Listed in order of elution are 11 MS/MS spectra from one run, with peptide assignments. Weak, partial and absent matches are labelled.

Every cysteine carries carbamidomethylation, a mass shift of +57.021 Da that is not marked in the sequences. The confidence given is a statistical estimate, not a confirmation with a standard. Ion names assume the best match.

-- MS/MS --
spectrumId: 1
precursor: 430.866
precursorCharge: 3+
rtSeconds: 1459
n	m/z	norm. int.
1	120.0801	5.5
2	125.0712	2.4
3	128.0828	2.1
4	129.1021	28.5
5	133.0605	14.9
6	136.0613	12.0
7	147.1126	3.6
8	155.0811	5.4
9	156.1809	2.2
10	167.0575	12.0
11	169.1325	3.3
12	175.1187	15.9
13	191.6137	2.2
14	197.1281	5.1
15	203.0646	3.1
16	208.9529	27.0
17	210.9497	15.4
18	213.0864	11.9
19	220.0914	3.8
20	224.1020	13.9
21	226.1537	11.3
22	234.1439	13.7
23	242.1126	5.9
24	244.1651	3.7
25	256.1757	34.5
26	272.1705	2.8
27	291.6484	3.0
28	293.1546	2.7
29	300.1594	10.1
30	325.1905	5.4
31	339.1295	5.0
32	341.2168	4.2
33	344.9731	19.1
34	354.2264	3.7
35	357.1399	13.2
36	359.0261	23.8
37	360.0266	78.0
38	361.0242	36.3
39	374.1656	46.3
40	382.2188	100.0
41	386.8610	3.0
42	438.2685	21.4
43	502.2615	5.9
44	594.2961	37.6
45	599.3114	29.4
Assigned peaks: 120.0801 = b2-NH3++, 133.0605 = y1, 155.0811 = internal GP, 191.6137 = b4-H3PO4++, 203.0646 = y2-NH3, 213.0864 = internal PD, 220.0914 = y2, 224.1020 = internal PGS-H2O, 226.1537 = internal PK, 242.1126 = internal PGS, 256.1757 = b2, 291.6484 = y6-NH3++, 300.1594 = y6++, 357.1399 = y4-NH3, 374.1656 = y4, 382.2188 = b4-H3PO4, 502.2615 = y5, 594.2961 = b6-H3PO4, 599.3114 = y6
Best match: RVS[Phospho]GPDPKPGSN [0.99]
PTMs: phosphorylation on S3
Elemental formula: C50H84N17O21P
Intensity explained: 50%
Protein: Ubiquitin-like modifier-activating enzyme 1 (UBA1, P22314)
Position in protein: 11-22
Precursor neutral mass: 1289.576 Da
Peptide ends: one end was not made by the enzyme

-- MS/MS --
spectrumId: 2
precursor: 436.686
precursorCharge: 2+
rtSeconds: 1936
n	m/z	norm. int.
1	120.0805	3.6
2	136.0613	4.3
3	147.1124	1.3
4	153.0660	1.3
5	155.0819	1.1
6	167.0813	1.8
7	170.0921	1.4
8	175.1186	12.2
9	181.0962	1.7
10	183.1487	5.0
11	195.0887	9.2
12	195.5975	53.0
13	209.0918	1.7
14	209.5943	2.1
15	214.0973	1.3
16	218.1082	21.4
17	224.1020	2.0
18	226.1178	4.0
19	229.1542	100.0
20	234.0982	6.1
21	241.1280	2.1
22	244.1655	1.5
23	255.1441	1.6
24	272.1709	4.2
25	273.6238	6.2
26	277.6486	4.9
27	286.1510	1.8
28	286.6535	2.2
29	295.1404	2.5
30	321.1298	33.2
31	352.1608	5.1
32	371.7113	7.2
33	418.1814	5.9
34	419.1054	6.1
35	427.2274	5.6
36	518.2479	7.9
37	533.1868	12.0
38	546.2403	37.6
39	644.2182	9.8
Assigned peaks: 195.0887 = b2, 209.5943 = b5-H3PO4++, 226.1178 = internal PQ, 229.1542 = y2, 234.0982 = b3-H2O, 273.6238 = b6-H3PO4++, 321.1298 = b4-H3PO4, 418.1814 = b5-H3PO4, 419.1054 = b4, 546.2403 = b6-H3PO4, 644.2182 = b6
Best match: HGGS[Phospho]PQPL [0.99]
PTMs: phosphorylation on S4
Elemental formula: C34H54N11O14P
Intensity explained: 56%
Protein: Serine/arginine repetitive matrix protein 2 (SRRM2, Q9UQ35)
Position in protein: 374-381
Precursor neutral mass: 871.357 Da
Peptide ends: one end was not made by the enzyme

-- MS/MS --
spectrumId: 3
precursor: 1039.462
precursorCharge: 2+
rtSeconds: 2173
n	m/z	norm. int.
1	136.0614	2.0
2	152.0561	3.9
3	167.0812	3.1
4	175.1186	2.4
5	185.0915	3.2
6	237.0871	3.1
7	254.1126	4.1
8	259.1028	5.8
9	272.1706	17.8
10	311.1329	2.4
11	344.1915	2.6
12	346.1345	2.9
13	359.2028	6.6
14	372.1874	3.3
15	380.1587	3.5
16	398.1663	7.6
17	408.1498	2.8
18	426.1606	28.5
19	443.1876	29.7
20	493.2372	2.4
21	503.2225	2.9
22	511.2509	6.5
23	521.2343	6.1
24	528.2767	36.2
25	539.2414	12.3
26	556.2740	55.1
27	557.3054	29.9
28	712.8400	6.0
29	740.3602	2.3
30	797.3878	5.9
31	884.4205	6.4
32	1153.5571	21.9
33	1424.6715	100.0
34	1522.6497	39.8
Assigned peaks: 167.0812 = b2-H2O, 175.1186 = y1, 185.0915 = b2, 254.1126 = b3-H2O, 259.1028 = internal SGN, 272.1706 = y2, 311.1329 = b4-H2O, 346.1345 = internal SSGN, 359.2028 = y3, 372.1874 = internal SGNI, 426.1606 = b5-NH3, 443.1876 = b5, 528.2767 = a6, 539.2414 = b6-NH3, 556.2740 = b6, 557.3054 = y5, 712.8400 = y16-H3PO4++, 740.3602 = b8, 797.3878 = y9-H3PO4, 884.4205 = y10-H3PO4, 1153.5571 = y13-H3PO4, 1424.6715 = y16-H3PO4, 1522.6497 = y16
Best match: PSSGNIPSSPTASGGGS[Phospho]PTSPR [0.95]
PTMs: phosphorylation on S17
Elemental formula: C81H133N26O36P
Intensity explained: 91%
Protein: Bridging integrator 2 (BIN2, Q9UBW5)
Position in protein: 428-449
Precursor neutral mass: 2076.909 Da

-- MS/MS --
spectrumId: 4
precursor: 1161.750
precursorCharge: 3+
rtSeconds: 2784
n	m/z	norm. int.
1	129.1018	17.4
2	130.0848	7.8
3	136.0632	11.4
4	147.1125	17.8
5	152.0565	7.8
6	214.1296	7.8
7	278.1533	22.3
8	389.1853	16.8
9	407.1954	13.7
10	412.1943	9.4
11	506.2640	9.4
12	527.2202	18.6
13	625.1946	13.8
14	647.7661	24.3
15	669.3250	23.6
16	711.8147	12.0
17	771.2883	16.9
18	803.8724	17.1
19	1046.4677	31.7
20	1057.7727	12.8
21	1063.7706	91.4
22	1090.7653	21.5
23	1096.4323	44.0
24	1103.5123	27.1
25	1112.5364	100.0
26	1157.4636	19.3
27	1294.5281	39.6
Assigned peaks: 129.1018 = y1-H2O, 130.0848 = y1-NH3, 147.1125 = y1, 214.1296 = b2, 278.1533 = y2, 389.1853 = y3-H2O, 407.1954 = y3, 412.1943 = b4-H3PO4, 506.2640 = y4, 527.2202 = b5-H3PO4, 625.1946 = b5, 647.7661 = y10++, 669.3250 = y5, 711.8147 = y11++, 771.2883 = b7-H3PO4, 803.8724 = y13++, 1046.4677 = y18-H3PO4++, 1157.4636 = y9, 1294.5281 = y10
Best match: GRES[Phospho]DEDT[Phospho]EDAS[Phospho]ETDLAKHDEEDYVEMK [0.65]; alternatively GRES[Phospho]DEDTEDAS[Phospho]ET[Phospho]DLAKHDEEDYVEMK [0.15]; alternatively GRES[Phospho]DEDT[Phospho]EDASET[Phospho]DLAKHDEEDYVEMK [0.15]
Protein: Sin3 histone deacetylase corepressor complex component SDS3 (SUDS3, Q9H7L9)
Position in protein: 42-69
Precursor neutral mass: 3482.228 Da

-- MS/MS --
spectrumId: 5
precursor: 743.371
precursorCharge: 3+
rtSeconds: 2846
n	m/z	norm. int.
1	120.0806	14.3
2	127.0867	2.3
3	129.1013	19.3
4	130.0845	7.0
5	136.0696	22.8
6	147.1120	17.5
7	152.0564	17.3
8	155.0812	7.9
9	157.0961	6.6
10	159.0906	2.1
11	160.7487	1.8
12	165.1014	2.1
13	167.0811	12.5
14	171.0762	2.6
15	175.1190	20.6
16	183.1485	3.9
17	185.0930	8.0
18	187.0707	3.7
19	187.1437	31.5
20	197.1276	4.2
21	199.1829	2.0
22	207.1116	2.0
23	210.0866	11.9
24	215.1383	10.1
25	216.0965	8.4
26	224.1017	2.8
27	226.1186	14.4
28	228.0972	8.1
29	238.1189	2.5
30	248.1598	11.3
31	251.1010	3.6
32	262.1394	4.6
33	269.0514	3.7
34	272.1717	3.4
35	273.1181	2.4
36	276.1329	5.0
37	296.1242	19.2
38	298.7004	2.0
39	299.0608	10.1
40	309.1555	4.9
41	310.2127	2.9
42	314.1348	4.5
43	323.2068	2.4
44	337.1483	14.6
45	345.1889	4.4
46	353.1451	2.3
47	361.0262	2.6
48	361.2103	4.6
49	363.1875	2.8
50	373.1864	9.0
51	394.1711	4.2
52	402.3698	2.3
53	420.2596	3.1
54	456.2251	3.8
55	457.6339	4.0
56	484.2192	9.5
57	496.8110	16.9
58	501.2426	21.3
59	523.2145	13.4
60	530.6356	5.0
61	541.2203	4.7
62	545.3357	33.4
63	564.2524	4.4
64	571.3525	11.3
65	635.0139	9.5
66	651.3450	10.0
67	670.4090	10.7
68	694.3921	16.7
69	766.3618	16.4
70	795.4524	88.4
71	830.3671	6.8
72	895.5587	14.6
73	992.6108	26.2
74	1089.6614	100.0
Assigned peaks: 120.0806 = immonium F, 127.0867 = internal GP-CO, 129.1013 = y1-H2O, 130.0845 = y1-NH3, 147.1120 = y1, 155.0812 = internal GP, 157.0961 = internal PS-CO, 167.0811 = internal PS-H2O, 171.0762 = b2-H3PO4, 185.0930 = internal PS, 197.1276 = internal PV, 226.1186 = internal QP, 228.0972 = b3-H3PO4, 262.1394 = y2, 269.0514 = b2, 276.1329 = internal FQ, 296.1242 = internal PSE-H2O, 310.2127 = internal PVI, 314.1348 = internal PSE, 323.2068 = internal PPK, 361.2103 = y3, 373.1864 = internal FQP, 420.2596 = internal PPPK, 496.8110 = y9++, 501.2426 = internal PGAFQ, 541.2203 = b6-H3PO4, 545.3357 = y10++, 635.0139 = y18+++, 670.4090 = y6, 795.4524 = y15++, 895.5587 = y8, 992.6108 = y9, 1089.6614 = y10
Best match: S[Phospho]TGPSEPGAFQPPPKPVIVDK [0.60]; alternatively ST[Phospho]GPSEPGAFQPPPKPVIVDK [0.30]; alternatively STGPS[Phospho]EPGAFQPPPKPVIVDK [0.05]
Protein: Large ribosomal subunit protein bL19m (MRPL19, P49406)
Position in protein: 45-65
Precursor neutral mass: 2227.091 Da

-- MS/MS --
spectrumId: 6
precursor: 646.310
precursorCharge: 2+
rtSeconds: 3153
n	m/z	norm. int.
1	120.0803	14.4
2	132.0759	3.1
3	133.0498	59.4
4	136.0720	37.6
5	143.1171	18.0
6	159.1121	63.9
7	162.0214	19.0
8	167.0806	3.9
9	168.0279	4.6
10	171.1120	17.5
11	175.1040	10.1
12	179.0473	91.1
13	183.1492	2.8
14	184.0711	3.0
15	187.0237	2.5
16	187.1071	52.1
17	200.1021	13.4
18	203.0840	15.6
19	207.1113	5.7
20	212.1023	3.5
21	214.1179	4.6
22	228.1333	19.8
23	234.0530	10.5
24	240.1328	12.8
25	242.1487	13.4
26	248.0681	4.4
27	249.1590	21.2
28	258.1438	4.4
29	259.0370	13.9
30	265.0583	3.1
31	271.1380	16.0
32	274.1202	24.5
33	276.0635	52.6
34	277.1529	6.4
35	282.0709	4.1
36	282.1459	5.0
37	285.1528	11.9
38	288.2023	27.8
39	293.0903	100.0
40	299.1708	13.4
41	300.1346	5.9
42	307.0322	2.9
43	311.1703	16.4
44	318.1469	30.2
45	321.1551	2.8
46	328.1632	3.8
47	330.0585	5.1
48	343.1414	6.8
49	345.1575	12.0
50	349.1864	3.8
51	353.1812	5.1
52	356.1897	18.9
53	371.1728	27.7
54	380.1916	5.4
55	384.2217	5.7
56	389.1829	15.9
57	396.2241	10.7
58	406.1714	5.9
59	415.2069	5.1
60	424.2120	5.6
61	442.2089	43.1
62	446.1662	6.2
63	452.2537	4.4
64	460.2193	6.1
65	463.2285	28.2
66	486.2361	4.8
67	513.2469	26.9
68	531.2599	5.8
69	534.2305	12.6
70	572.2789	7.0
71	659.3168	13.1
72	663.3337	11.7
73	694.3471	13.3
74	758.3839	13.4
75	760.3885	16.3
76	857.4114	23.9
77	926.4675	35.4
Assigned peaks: 143.1171 = internal VA-CO, 159.1121 = a2, 171.1120 = internal VA, 179.0473 = y1, 187.1071 = b2, 200.1021 = internal AQ, 203.0840 = internal MA, 214.1179 = internal AAA, 228.1333 = internal QV, 242.1487 = internal AGL, 271.1380 = internal AAQ, 274.1202 = internal MAA, 276.0635 = y2-NH3, 285.1528 = internal GLN, 293.0903 = y2, 299.1708 = internal AQV, 300.1346 = b3-H2O, 318.1469 = b3, 345.1575 = internal MAAA, 356.1897 = internal QVAG, 371.1728 = b4-H2O, 389.1829 = b4, 406.1714 = y3, 442.2089 = b5-H2O, 446.1662 = y4-NH3, 460.2193 = b5, 513.2469 = b6-H2O, 531.2599 = b6, 534.2305 = y5, 659.3168 = b7, 758.3839 = b8
Best match: SVMAAAQVAGLNC [0.99]
PTMs: only the fixed ones
Elemental formula: C52H90N16O18S2
Intensity explained: 60%
Protein: Heat shock 70 kDa protein 4L (HSPA4L, O95757)
Position in protein: 155-167
Precursor neutral mass: 1290.605 Da
Peptide ends: one end was not made by the enzyme

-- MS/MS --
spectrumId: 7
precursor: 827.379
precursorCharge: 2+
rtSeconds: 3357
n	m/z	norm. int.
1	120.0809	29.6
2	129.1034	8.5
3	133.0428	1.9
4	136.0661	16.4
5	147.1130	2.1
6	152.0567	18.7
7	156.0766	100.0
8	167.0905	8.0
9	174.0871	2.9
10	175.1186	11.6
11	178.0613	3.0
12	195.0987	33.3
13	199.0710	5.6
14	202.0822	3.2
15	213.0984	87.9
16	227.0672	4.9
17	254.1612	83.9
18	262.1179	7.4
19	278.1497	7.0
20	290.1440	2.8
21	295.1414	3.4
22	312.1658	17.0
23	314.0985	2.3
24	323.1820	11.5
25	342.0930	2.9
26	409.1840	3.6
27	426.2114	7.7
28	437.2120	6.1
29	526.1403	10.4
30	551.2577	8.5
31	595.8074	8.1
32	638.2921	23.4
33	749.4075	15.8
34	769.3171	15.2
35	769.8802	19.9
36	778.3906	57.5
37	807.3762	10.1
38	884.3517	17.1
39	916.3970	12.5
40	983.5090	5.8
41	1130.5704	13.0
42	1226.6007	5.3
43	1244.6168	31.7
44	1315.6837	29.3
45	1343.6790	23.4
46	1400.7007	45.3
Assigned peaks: 120.0809 = immonium F, 156.0766 = y1, 213.0984 = y2, 254.1612 = b2, 262.1179 = internal FN, 295.1414 = internal FF, 312.1658 = y3, 323.1820 = b3-H3PO4, 409.1840 = y4-NH3, 426.2114 = y4, 749.4075 = b7-H3PO4, 778.3906 = precursor-H3PO4++, 807.3762 = y7, 916.3970 = b8-H2O, 983.5090 = b9-H3PO4, 1130.5704 = b10-H3PO4, 1244.6168 = b11-H3PO4, 1343.6790 = b12-H3PO4, 1400.7007 = b13-H3PO4
Best match: RPS[Phospho]QNAISFFNVGH [0.99]
PTMs: phosphorylation on S3
Elemental formula: C70H105N22O23P
Intensity explained: 67%
Protein: Oxysterol-binding protein-related protein 11 (OSBPL11, Q9BXB4)
Position in protein: 187-200
Precursor neutral mass: 1652.743 Da
Peptide ends: one end was not made by the enzyme

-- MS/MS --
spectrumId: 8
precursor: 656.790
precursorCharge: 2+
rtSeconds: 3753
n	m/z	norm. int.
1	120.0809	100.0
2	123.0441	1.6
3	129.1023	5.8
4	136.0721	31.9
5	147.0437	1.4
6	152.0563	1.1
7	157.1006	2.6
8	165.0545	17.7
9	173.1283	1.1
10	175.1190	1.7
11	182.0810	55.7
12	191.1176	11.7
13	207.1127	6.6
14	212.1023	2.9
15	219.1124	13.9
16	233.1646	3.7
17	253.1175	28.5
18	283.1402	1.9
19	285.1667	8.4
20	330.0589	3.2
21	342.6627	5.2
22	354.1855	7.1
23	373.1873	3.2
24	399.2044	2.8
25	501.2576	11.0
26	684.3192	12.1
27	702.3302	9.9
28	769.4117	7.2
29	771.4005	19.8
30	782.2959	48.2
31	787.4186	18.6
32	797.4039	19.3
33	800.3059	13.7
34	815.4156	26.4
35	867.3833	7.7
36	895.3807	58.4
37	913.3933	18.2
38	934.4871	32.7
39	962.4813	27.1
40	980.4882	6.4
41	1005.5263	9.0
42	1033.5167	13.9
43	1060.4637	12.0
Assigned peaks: 120.0809 = immonium F, 182.0810 = y1, 191.1176 = internal FA-CO, 219.1124 = internal FA, 253.1175 = y2, 285.1667 = b2, 354.1855 = b3-H3PO4, 501.2576 = b4-H3PO4, 702.3302 = b7-H3PO4, 782.2959 = b7-H2O, 800.3059 = b7, 815.4156 = b8-H3PO4, 895.3807 = b8-H2O, 913.3933 = b8, 962.4813 = b9-H3PO4, 1033.5167 = b10-H3PO4, 1060.4637 = b9
Best match: RQS[Phospho]FGGSLFAY [0.99]
PTMs: phosphorylation on S3
Elemental formula: C57H82N15O19P
Intensity explained: 67%
Protein: AT-rich interactive domain-containing protein 3A (ARID3A, Q99856)
Position in protein: 351-361
Precursor neutral mass: 1311.565 Da
Peptide ends: one end was not made by the enzyme

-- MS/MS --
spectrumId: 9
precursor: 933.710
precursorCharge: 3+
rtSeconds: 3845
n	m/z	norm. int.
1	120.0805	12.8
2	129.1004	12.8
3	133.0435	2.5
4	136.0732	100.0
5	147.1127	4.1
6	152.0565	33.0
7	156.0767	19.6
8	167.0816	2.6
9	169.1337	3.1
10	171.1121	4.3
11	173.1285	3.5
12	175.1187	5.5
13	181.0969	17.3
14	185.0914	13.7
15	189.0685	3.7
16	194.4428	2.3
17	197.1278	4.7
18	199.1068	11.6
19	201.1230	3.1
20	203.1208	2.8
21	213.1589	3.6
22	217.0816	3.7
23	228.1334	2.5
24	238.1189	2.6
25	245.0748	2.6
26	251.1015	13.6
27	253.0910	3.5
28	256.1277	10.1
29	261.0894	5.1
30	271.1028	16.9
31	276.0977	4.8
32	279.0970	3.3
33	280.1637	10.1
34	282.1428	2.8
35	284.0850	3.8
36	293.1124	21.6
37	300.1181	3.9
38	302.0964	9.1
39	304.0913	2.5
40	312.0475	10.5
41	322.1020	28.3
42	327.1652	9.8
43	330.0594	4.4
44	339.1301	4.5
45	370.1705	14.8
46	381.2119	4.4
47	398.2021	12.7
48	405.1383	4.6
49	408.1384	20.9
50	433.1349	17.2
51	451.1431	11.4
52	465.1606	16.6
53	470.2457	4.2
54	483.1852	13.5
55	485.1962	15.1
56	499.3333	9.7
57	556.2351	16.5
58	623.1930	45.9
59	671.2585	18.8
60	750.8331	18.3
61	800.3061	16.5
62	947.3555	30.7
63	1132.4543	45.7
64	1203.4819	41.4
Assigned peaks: 120.0805 = immonium F, 136.0732 = immonium Y, 156.0767 = y1, 171.1121 = internal VA, 173.1285 = internal TV-CO, 181.0969 = internal TP-H2O, 189.0685 = internal GM, 199.1068 = internal TP, 201.1230 = internal TV, 217.0816 = internal DT, 228.1334 = internal VAG, 245.0748 = internal ED, 253.0910 = y2-H2O, 261.0894 = internal ME, 271.1028 = y2, 284.0850 = internal EDG-H2O, 293.1124 = internal YE, 302.0964 = internal EDG, 304.0913 = b2-H2O, 322.1020 = b2, 370.1705 = y3, 408.1384 = internal YED, 433.1349 = b3-H2O, 451.1431 = b3, 465.1606 = internal YEDG, 485.1962 = y4, 556.2351 = y5, 623.1930 = b5, 671.2585 = y6, 750.8331 = y14++, 800.3061 = y7, 947.3555 = y8, 1132.4543 = y10, 1203.4819 = y11
Best match: [Carbamyl]-DYEDGMEVDTTPTVAGQFEDADVDH [0.85]; alternatively something unlisted [0.15]
PTMs: carbamylation on the N-terminus
Elemental formula: C116H167N29O50S
Intensity explained: 73%
Protein: Methylosome subunit pICln (CLNS1A, P54105)
Position in protein: 213-237
Precursor neutral mass: 2798.108 Da

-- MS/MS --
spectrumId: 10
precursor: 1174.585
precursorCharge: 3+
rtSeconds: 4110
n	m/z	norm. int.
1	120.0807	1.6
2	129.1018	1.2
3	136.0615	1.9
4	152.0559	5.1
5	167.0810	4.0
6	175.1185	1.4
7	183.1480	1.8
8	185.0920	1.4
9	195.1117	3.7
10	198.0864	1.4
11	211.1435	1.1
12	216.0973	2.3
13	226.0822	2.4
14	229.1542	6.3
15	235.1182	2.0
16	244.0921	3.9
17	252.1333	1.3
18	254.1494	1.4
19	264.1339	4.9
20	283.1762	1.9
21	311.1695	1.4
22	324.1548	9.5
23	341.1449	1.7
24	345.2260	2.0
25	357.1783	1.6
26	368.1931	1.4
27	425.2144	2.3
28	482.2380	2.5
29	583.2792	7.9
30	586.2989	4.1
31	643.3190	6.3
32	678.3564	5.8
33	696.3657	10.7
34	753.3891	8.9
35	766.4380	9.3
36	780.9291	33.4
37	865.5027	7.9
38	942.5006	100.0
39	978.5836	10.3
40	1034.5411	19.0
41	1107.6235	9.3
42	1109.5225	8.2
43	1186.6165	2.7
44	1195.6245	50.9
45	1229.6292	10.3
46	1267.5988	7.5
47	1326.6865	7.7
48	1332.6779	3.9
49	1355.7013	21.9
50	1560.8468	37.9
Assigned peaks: 120.0807 = immonium F, 167.0810 = internal PS-H2O, 185.0920 = internal PS, 195.1117 = internal PP, 198.0864 = b3-H2O, 211.1435 = y2-H2O, 216.0973 = b3, 226.0822 = internal GGE-H2O, 229.1542 = y2, 235.1182 = internal PH, 244.0921 = internal GGE, 252.1333 = internal GPP, 311.1695 = b4-H2O, 324.1548 = internal PPE, 341.1449 = internal EPGG, 357.1783 = internal GGEI, 368.1931 = b5-H2O, 425.2144 = b6-H2O, 482.2380 = b7-H2O, 583.2792 = b8-H2O, 696.3657 = b9-H2O, 753.3891 = b10-H2O, 766.4380 = y6, 780.9291 = y14++, 865.5027 = y7, 942.5006 = y17++, 978.5836 = y8, 1034.5411 = y19++, 1107.6235 = y9, 1186.6165 = y23-H2O++, 1195.6245 = y23++, 1355.7013 = y27-H3PO4++, 1560.8468 = y14
Best match: GGTLGGGTLGPPS[Phospho]PPGAPSPPEPGGEIELVFRPHPL [0.85]; alternatively something unlisted [0.15]
PTMs: phosphorylation on S13
Elemental formula: C156H242N41O50P
Intensity explained: 84%
Protein: E3 ubiquitin-protein ligase RING1 (RING1, Q06587)
Position in protein: 236-271
Precursor neutral mass: 3520.733 Da
Peptide ends: one end was not made by the enzyme

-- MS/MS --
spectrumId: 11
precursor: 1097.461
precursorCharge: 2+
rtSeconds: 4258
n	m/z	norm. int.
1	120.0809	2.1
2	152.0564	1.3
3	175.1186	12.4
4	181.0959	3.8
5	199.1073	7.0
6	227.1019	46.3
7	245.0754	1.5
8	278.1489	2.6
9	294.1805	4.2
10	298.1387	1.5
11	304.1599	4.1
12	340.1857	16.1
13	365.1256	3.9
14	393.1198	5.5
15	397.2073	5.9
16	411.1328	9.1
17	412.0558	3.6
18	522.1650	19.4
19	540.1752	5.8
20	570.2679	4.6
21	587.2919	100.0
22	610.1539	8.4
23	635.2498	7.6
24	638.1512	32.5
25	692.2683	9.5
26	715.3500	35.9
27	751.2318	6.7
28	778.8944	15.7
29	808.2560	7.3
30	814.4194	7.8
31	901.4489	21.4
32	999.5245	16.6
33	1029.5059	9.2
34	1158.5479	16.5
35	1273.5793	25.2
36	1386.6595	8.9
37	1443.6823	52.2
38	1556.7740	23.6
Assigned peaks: nothing assigned
Best match: no reliable match
Precursor neutral mass: 2192.907 Da

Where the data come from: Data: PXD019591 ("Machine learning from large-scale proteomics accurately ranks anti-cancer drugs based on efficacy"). Source species: Homo sapiens. Recorded for this sample: material: cancer cell line. Digestion: trypsin. Mass spectrometer used: Q Exactive Plus.